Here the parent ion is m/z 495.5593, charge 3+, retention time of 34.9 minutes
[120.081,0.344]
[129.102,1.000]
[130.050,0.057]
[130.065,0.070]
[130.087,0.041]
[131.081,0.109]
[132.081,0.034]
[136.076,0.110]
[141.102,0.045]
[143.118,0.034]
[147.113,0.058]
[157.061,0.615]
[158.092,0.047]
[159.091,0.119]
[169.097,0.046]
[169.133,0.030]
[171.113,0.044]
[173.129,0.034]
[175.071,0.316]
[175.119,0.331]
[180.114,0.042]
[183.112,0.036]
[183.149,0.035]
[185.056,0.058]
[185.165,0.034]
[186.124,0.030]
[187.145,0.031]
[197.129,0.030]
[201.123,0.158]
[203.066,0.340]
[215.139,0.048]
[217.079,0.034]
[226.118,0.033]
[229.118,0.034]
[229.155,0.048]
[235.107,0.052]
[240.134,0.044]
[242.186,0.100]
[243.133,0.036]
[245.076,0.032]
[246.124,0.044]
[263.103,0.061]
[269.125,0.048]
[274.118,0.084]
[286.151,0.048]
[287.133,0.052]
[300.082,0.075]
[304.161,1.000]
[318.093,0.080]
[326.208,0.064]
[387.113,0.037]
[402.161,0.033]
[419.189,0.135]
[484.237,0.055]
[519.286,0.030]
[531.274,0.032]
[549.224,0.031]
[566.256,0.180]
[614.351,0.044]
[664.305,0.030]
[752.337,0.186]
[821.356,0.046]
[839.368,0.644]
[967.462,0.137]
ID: SDSDLKSWFDER
Estimated confidence: 98%
Modifications: none; Observed mass: 1483.656 Da
Interpreted peaks: 120.081 [immonium F], 158.092 [y1-NH3], 159.091 [immonium W], 175.071 [a2], 175.119 [y1], 185.056 [b2-H2O], 201.123 [internal DL-CO], 203.066 [b2], 229.118 [internal DL], 235.107 [internal FD-CO], 242.186 [internal LK], 245.076 [internal DE], 246.124 [internal SW-CO], 263.103 [internal FD], 274.118 [internal SW], 286.151 [y2-H2O], 287.133 [y2-NH3], 300.082 [internal DSD-H2O], 304.161 [y2], 318.093 [internal DSD], 387.113 [b4-H2O], 402.161 [y3-NH3], 419.189 [y3], 484.237 [y7^2+], 549.224 [y4-NH3], 566.256 [y4], 752.337 [y5], 821.356 [y6-H2O], 839.368 [y6], 967.462 [y7]

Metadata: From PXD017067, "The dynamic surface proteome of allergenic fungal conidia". The sample: organism: Alternaria alternata; material: resting conidia. The digestion used trypsin. Data acquired on Q Exactive.